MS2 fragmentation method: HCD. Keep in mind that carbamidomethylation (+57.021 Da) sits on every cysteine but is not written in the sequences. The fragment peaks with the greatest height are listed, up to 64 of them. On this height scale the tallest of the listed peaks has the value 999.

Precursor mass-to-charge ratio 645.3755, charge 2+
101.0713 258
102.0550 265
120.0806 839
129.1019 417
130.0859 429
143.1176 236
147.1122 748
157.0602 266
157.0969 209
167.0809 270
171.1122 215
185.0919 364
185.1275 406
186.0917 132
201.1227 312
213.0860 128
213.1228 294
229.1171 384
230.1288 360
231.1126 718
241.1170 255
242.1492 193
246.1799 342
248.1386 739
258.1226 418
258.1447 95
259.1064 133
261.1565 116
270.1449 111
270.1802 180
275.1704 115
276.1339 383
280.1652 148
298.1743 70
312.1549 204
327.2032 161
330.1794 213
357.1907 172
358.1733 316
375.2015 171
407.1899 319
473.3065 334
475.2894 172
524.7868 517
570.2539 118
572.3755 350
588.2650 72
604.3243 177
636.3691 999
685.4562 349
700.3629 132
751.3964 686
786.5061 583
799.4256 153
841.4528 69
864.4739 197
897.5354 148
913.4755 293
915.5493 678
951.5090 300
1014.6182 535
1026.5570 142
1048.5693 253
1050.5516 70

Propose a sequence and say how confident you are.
{"QFVETLVNLVK": "very strong, 99%"}

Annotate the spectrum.
a(1) at 101.0713 | imm. E at 102.0550 | imm. F at 120.0806 | y(1)-18 at 129.1019 | y(1)-17 at 130.0859 | y(1) at 147.1122 | internal-VE-28 at 201.1227 | internal-VE at 229.1171 | y(2) at 246.1799 | a(2) at 248.1386 | b(2)-18 at 258.1226 | b(2)-17 at 259.1064 | b(2) at 276.1339 | internal-LVN at 327.2032 | b(3)-18 at 357.1907 | b(3)-17 at 358.1733 | b(3) at 375.2015 | y(4) at 473.3065 | y(5) at 572.3755 | b(5)-17 at 588.2650 | precursor-18(2+) at 636.3691 | y(6) at 685.4562 | b(6)-18 at 700.3629 | y(7) at 786.5061 | b(7)-18 at 799.4256 | y(8)-18 at 897.5354 | b(8)-18 at 913.4755 | y(8) at 915.5493 | y(9) at 1014.6182 | b(9)-18 at 1026.5570

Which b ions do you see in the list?
b2 and b3.